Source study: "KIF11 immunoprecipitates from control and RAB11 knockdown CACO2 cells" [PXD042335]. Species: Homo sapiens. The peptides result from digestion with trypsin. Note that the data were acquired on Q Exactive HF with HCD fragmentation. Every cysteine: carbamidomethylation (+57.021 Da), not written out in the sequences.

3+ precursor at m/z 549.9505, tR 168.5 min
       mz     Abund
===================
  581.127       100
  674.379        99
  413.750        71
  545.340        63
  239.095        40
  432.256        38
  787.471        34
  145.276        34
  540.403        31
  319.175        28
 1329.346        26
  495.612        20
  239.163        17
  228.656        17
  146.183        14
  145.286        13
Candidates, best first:
#1 GM(ox)GTNEAAIIEILSGR, fairly confident
PTMs: oxidation on M2 | Theoretical neutral mass: 1646.8298 Da | Mass error: -0.1 ppm | Backbone bonds with an ion: 5 of 15 | Observed mass: 1646.830 Da
Matched peaks: 319.175: y3, 432.256: y4, 545.340: y5, 674.379: y6, 787.471: y7